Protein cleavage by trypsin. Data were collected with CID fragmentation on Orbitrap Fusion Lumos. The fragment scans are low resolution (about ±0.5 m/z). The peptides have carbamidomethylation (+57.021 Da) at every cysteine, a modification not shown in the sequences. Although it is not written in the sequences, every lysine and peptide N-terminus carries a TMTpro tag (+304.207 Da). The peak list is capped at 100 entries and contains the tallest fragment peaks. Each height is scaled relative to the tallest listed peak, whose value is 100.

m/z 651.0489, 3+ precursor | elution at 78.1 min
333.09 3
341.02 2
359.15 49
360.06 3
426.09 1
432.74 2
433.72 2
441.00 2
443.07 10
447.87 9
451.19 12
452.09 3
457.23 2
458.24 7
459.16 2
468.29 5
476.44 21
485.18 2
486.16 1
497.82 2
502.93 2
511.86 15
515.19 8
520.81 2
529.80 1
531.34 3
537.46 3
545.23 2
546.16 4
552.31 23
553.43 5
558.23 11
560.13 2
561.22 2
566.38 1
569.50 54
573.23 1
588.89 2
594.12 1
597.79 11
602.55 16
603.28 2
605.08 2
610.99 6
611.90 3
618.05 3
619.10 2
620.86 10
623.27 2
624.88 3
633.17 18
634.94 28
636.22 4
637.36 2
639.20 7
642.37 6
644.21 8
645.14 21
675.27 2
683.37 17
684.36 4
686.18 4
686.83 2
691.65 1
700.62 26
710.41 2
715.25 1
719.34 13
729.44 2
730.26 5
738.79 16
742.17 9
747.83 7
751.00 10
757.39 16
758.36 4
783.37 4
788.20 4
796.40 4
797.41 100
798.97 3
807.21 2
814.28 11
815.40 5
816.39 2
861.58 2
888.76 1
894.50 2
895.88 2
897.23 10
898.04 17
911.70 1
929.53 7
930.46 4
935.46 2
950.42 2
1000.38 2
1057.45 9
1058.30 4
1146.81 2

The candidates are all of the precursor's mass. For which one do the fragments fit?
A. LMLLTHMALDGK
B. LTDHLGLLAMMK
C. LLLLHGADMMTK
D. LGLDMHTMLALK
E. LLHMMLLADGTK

Result: C, LLLLHGADMMTK. Count the b and y ions that match: 7 for A, 4 for B, 20 for C, 7 for D and 8 for E.

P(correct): 99%
Peak assignments: y1 (451.19); y2 (552.31); y3 (683.37); y4 (814.28); y7 (1057.45); y8^2 (597.79); b2 (531.34); b3 (644.21); b4 (757.39); b5^2 (447.87); b6^2 (476.44); b7^2 (511.86); b8^2 (569.50); b9^2 (634.94); b10^2 (700.62); b11^2 (751.00); y4-H2O (796.40); y4-NH3 (797.41); y1 M+1 (452.09); y2 M+1 (553.43); y3 M+1 (684.36); b4 M+1 (758.36); y4 M+1 (815.40); y7 M+1 (1058.30)